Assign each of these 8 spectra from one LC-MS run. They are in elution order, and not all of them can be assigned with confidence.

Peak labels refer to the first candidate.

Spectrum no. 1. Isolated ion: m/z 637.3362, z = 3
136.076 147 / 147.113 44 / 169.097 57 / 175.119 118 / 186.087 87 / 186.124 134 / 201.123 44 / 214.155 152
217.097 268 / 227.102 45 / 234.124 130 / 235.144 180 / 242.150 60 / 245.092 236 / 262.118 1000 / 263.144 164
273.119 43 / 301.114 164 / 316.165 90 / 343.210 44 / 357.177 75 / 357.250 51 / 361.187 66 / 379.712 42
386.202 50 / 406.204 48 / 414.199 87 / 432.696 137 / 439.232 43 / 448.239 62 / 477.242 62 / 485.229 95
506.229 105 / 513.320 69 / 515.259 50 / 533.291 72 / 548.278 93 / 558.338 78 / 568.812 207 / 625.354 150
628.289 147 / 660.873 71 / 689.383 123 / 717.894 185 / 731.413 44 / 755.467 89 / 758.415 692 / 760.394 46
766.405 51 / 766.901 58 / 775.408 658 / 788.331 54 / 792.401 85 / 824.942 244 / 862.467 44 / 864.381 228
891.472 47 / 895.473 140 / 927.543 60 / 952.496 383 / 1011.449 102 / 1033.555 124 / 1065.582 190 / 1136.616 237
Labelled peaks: y1 (175.119), int. GGA (186.087), a2 (234.124), int. GAI (242.150), b2-NH3 (245.092), b2 (262.118), int. N(deam)GGA (301.114), b3 (361.187), y8++ (379.712), y4 (406.204), y9-H2O++ (439.232), y9++ (448.239), y5 (477.242), y11++ (533.291), y6 (548.278), y12++ (568.812), y13++ (625.354), y14++ (660.873), y15++ (689.383), y16++ (717.894), y8 (758.415), y17-H2O++ (766.405), y17-NH3++ (766.901), y17++ (775.408), y9 (895.473), y10 (952.496), y11 (1065.582), y12 (1136.616)
Likeliest peptide: FNVN(deam)GGAIALGHPLAASGSR, probability 99%
Precursor mass error: +3.2 ppm; From protein: Mitochondrial 3-ketoacyl-coa thiolase (PSYICH_LOCUS5255, A0A9P0CQI2); Protein positions: 344-363; Residues the ladder does not order: F1-N2, P13-L14, S17-S19

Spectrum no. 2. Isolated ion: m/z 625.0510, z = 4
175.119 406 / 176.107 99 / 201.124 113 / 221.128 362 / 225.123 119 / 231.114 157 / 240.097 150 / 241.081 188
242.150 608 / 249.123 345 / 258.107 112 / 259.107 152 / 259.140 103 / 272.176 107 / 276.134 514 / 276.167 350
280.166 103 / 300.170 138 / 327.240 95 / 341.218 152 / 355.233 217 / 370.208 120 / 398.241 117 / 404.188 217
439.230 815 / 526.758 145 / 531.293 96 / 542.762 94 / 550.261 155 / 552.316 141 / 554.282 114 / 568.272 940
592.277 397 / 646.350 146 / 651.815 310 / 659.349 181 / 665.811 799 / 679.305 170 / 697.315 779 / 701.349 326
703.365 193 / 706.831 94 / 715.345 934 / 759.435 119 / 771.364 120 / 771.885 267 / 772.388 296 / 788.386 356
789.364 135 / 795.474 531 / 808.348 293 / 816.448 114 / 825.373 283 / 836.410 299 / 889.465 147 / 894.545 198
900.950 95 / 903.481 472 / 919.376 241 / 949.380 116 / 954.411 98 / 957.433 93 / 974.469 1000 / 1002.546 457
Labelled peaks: y1 (175.119), b2-NH3 (225.123), int. EQ-H2O (240.097), b2 (242.150), int. EQ (258.107), y2-NH3 (259.140), int. QF (276.134), y2 (276.167), b3 (370.208), y6-H2O++ (404.188), y3 (439.230), b8++ (526.758), y4-H2O (550.261), y4 (568.272), b9++ (592.277), b10++ (665.811), y5-H2O (679.305), y5 (697.315), b11-NH3++ (706.831), b11++ (715.345), b12++ (771.885), b12++ isotope (772.388), y6-NH3 (808.348), y6 (825.373), b13++ (836.410), y7 (954.411)
Likeliest peptide: LQQFFNHHMFVLEQEEYTR via the M+1 peak, probability 99%
From protein: Myosin heavy chain, muscle (PSYICH_LOCUS1747, A0A9P0CEG7); Protein positions: 484-502; Residues the ladder does not order: L1-Q2, F4-H8

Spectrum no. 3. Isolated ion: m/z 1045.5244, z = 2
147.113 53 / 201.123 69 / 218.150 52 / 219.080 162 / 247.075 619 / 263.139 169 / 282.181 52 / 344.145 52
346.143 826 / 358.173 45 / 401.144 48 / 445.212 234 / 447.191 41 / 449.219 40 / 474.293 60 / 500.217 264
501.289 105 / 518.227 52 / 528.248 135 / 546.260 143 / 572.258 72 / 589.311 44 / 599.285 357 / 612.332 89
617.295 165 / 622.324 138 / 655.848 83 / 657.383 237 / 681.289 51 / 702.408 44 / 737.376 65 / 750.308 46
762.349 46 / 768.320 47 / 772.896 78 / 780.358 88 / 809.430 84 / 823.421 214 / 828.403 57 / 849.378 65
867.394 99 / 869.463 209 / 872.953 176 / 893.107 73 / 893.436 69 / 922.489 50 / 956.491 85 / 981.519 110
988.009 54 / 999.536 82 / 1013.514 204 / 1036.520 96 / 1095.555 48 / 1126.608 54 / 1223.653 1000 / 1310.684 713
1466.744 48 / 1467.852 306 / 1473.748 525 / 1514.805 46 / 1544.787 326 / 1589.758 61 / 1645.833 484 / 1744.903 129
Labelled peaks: y1 (147.113), y2-NH3 (201.123), y2 (218.150), a2 (219.080), b2 (247.075), b3 (346.143), b4 (445.212), b5-H2O (528.248), b5 (546.260), b6-H2O (599.285), y11++ (612.332), b6 (617.295), y12++ (655.848), y5 (657.383), y13++ (737.376), b7-H2O (762.349), y14++ (772.896), b7 (780.358), y15++ (823.421), b8-H2O (849.378), b8 (867.394), y7 (869.463), y16++ (872.953), y17++ (922.489), y8 (956.491), y18++ (988.009), y9 (1013.514), prec-H2O++ (1036.520), y10 (1126.608), y11 (1223.653), y12 (1310.684), y13 (1473.748), y14 (1544.787), b15 (1589.758), y15 (1645.833), y16 (1744.903)
Likeliest peptide: DMVVTAYSPLGSPDRPWAK, probability 99%
Precursor mass error: +1.9 ppm; From protein: NADP-dependent oxidoreductase domain-containing protein (PSYICH_LOCUS6027, A0A9P0CJZ4); Protein positions: 204-222; Residues the ladder does not order: P13-D14, P16-W17

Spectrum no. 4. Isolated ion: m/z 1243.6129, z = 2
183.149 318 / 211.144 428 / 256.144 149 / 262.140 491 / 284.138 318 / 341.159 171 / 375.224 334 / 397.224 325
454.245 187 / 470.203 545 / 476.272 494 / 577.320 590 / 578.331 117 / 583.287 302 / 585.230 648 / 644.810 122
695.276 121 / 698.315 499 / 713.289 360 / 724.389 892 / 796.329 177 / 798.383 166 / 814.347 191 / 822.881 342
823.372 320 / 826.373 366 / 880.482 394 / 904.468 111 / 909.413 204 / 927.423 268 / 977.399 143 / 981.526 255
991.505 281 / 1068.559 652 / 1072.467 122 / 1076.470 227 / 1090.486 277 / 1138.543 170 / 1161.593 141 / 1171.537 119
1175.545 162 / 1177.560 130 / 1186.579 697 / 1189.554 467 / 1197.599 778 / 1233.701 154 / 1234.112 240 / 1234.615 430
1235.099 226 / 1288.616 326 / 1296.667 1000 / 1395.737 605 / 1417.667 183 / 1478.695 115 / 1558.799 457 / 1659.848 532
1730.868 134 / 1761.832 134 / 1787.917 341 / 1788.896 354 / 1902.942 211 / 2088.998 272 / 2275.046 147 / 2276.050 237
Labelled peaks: a2 (183.149), b2 (211.144), int. PW-CO (256.144), y2 (262.140), int. PW (284.138), int. PWG (341.159), y3 (375.224), b3 (397.224), b4 (454.245), int. PWGE (470.203), y4 (476.272), y5 (577.320), b5 (583.287), int. PWGED (585.230), b6 (698.315), y6 (724.389), a8 (798.383), b8 (826.373), y8 (880.482), b9-H2O (909.413), b9 (927.423), y9 (981.526), y10 (1068.559), b10-H2O (1072.467), b10 (1090.486), b11-H2O (1171.537), y22-H2O++ (1177.560), y22++ (1186.579), b11 (1189.554), y11 (1197.599), prec-H2O++ (1234.112), prec-H2O++ isotope (1234.615), b12 (1288.616), y12 (1296.667), y13 (1395.737), b13 (1417.667), y14 (1558.799), y15 (1659.848), b17 (1761.832), y17 (1787.917), y18 (1902.942), y20 (2088.998)
Likeliest peptide: IPWGEDGATYVVESTGVFTTIDK via the M+1 peak, probability 99%
From protein: Glyceraldehyde-3-phosphate dehydrogenase (PSYICH_LOCUS6819, A0A9P0CQT7); Protein positions: 82-104; Residues the ladder does not order: G7-A8, G16-V17, D22-K23

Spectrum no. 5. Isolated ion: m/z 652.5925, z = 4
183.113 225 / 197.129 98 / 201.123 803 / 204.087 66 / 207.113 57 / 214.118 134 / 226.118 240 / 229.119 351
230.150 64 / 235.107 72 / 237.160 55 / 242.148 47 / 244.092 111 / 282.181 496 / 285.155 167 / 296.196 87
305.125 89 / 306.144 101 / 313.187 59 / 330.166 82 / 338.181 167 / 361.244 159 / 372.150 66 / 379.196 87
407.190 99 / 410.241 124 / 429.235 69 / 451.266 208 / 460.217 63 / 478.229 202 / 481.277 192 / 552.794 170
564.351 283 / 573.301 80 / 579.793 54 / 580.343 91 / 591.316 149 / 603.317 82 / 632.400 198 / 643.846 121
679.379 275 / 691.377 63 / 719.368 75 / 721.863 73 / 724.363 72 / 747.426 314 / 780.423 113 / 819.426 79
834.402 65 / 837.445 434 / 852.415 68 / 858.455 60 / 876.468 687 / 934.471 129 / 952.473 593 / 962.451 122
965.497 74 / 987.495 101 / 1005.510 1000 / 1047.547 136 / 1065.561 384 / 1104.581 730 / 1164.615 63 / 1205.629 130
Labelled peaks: b3-H2O (226.118), int. VNA (285.155), int. PVV (296.196), int. AYA (306.144), int. ALQ (313.187), int. TDI (330.166), y2 (338.181), int. QDQ (372.150), a4 (379.196), b4 (407.190), int. PVVN (410.241), y3 (451.266), b5-H2O (460.217), b5 (478.229), int. PVVNA (481.277), y4 (564.351), b6-H2O (573.301), int. PVVNAV (580.343), b6 (591.316), y5 (679.379), a7 (691.377), b7 (719.368), y6 (780.423), y7-H2O (819.426), b8 (834.402), y7 (837.445), y8-H2O (934.471), y8 (952.473), b9 (962.451), y9-H2O (1047.547), y9 (1065.561), y10 (1164.615)
Likeliest peptide: ATAYALQDQPVVNAVIDGTDILYR via the M+1 peak, probability 98%
From protein: Dihydrolipoyllysine-residue succinyltransferase component of 2-oxoglutarate dehydrogenase complex, mitochondrial (PSYICH_LOCUS15619, A0A9P0DBL7); Protein positions: 315-338; Residues the ladder does not order: A1-Y4, P10-A14, Y23-R24

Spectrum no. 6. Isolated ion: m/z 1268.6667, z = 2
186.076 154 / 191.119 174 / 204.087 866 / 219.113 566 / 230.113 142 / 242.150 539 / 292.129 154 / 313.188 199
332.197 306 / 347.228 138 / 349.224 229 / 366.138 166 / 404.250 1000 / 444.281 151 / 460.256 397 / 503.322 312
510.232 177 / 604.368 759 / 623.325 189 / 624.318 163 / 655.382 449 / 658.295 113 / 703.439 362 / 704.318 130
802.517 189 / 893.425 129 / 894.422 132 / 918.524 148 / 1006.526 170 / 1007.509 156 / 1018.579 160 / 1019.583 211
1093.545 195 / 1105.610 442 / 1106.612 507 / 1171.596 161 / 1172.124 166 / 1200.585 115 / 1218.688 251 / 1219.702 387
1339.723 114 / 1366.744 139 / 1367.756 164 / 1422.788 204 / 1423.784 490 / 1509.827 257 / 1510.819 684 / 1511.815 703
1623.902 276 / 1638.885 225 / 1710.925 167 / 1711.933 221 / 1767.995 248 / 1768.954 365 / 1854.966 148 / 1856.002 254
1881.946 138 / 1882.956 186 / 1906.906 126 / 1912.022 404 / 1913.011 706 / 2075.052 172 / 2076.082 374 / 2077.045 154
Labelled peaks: a2 (191.119), b2 (219.113), int. SGF (292.129), int. AIQ (313.188), b3 (332.197), y3 (347.228), y4 (404.250), b4 (460.256), y5 (503.322), y6 (604.368), b5 (623.325), y7 (703.439), b9-H2O (893.425), b9-H2O isotope (894.422), y10 (1018.579), y10 isotope (1019.583), b11-H2O (1093.545), y11 (1105.610), y11 isotope (1106.612), y12 (1218.688), y14 (1422.788), y14 isotope (1423.784), y15 (1509.827), y15 isotope (1510.819), y15 2nd isotope (1511.815)
Likeliest peptide: FAIQYGSGSLSGFLSTDVVTVGSLK via the M+3 peak, probability 99%
From protein: Peptidase A1 domain-containing protein (PSYICH_LOCUS2317, A0A9P0CCU8); Protein positions: 125-149; Residues the ladder does not order: F1-A2, G6-L10, G12-F13, T16-V18, S23-K25

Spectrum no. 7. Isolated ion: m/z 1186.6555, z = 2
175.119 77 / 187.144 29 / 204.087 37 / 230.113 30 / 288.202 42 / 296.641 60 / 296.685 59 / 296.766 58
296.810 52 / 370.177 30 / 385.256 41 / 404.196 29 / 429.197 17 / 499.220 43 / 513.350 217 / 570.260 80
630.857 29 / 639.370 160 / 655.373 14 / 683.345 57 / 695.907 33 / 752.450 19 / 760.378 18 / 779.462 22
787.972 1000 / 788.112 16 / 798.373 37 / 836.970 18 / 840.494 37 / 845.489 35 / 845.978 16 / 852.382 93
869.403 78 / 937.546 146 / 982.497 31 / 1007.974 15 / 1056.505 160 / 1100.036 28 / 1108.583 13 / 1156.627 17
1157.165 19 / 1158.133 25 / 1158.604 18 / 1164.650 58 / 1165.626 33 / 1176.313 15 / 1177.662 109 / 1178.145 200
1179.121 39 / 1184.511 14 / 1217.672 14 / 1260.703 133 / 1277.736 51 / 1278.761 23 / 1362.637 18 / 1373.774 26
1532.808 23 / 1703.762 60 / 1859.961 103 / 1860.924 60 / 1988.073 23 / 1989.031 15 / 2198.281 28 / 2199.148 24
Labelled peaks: y1 (175.119), y2 (288.202), b3 (370.177), y3 (385.256), int. EALD (429.197), b4 (499.220), y4 (513.350), b5 (570.260), y11-NH3++ (630.857), y11++ (639.370), b6 (683.345), y12++ (695.907), y13++ (752.450), y14-NH3++ (779.462), y14++ (787.972), b7 (798.373), y15-NH3++ (836.970), y7 (840.494), y15++ (845.489), b8 (869.403), y17++ (937.546), b9 (982.497), prec-H2O++ (1177.662), prec-NH3++ (1178.145), y11-NH3 (1260.703), y11 (1277.736), y12-NH3 (1373.774), b14 (1532.808), b17 (1859.961), b18 (1988.073)
Likeliest peptide: C(pyrocam)LIEALDAILPPSRPTEKPLR, probability 70% or none of these, probability 30%

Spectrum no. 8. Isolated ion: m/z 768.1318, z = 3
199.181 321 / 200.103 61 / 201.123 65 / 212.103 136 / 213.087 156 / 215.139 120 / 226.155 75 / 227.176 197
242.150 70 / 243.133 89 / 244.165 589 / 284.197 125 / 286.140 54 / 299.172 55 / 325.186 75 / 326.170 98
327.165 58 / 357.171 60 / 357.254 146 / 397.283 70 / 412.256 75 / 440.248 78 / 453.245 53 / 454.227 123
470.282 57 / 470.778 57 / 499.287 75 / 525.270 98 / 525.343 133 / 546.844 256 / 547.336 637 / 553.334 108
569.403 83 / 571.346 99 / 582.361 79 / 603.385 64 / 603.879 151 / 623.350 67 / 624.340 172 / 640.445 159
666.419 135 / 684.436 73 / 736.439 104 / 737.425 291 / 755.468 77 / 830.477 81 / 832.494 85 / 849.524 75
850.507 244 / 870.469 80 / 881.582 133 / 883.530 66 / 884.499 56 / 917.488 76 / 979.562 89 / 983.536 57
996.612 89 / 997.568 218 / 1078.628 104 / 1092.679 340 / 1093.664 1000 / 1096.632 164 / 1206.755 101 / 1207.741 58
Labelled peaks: a2 (199.181), int. AQ (200.103), int. LS (201.123), int. PN(deam) (213.087), int. TI (215.139), y2-H2O (226.155), b2 (227.176), int. IQ (242.150), y2 (244.165), int. AVL (284.197), int. QAV (299.172), int. LPN(deam) (326.170), y3 (357.254), int. AVLL (397.283), int. IQAV (412.256), int. PN(deam)IQA (525.270), y10++ (547.336), b6-H2O (553.334), y5 (569.403), b6 (571.346), y11++ (603.879), int. PN(deam)IQAV (624.340), y6 (640.445), b7-H2O (666.419), b7 (684.436), b8 (755.468), y8 (881.582), b9 (883.530), b11-H2O (979.562), y9 (996.612), b11 (997.568), b12-H2O (1078.628), y10 (1093.664), b12 (1096.632), y11 (1206.755)
Likeliest peptide: LLSGVTIAQGGVLPN(deam)IQAVLLPK, probability 98%
Precursor mass error: +2.8 ppm; Residues the ladder does not order: S3-T6, I16-Q17, V19-L20, P22-K23

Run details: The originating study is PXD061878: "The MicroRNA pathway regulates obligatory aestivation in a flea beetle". Sample source (organism): Psylliodes chrysocephalus. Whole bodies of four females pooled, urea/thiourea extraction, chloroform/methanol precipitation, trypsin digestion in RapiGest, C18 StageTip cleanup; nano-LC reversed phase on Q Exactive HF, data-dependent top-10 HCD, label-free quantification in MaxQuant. Enzyme: trypsin. Fragmented using HCD.